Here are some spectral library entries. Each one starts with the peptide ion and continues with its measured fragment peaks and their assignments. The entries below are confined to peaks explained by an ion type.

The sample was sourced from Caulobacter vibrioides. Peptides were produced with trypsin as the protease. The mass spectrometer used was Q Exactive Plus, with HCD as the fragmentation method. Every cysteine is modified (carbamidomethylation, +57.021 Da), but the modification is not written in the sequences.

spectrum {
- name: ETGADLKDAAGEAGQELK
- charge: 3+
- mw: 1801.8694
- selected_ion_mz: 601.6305
     mass      Int.       ion
=============================
 129.0658        14 internal GA
 129.1025        93    y1-H2O
 141.0651        11 internal TG-H2O
 147.1124        29        y1
 159.0761        26 internal TG
 187.0710        56 internal AD
 201.0866         9 internal EA
 203.1025        29        a2
 213.0882        26    b2-H2O
 231.0976        10        b2
 242.1855         9    y2-H2O
 244.0926        36 internal GAD
 258.1076        10 internal QE
 260.1957        30        y2
 300.1534        11 internal ADL
 341.1454        28    b4-H2O
 371.2282        10    y3-H2O
 389.2396        14        y3
 456.1709        44    b5-H2O
 574.3206        85        y5
 608.8138        17     y12++
 645.3578       100        y6
 774.4012        15        y7
 786.8907        13     y16++
 787.3996        14 y16++ isotope
 812.3746        44    b8-H2O
 831.4222        60        y8
 883.4147        30    b9-H2O
 902.4545        30        y9
1088.5195        40       y11
}
Est. probability: 0.99